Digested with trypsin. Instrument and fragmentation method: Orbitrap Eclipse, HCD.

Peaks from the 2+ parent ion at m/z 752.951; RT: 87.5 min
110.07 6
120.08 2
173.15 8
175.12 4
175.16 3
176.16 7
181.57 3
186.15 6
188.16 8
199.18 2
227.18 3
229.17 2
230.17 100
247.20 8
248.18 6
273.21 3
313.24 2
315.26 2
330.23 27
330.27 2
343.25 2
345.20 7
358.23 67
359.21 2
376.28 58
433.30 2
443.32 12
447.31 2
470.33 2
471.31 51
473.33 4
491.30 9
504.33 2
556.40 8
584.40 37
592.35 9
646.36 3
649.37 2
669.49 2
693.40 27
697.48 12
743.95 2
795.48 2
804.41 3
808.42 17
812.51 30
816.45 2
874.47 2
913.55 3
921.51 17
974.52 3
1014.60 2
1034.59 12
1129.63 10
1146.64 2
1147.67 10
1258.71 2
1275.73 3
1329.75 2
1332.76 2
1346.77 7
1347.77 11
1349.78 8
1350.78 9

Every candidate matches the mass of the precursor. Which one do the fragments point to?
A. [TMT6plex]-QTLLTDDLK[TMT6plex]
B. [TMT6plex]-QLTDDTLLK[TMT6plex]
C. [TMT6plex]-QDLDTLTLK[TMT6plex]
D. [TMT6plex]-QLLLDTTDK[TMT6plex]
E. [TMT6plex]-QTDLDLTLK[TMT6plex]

Candidate D: [TMT6plex]-QLLLDTTDK[TMT6plex].

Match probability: 0.99
Explained peaks: {"y1": 376.28, "y2": 491.30, "y3": 592.35, "y4": 693.40, "y5": 808.42, "y6": 921.51, "y7": 1034.59, "y8": 1147.67, "b1": 358.23, "b2": 471.31, "b3": 584.40, "b4": 697.48, "b5": 812.51, "b6": 913.55, "b7": 1014.60, "b8": 1129.63, "b5-NH3": 795.48, "a1": 330.23, "a2": 443.32, "a3": 556.40, "a4": 669.49, "p-H2O^2": 743.95, "internal LL-CO": 199.18, "internal LL": 227.18, "tag ion": 230.17}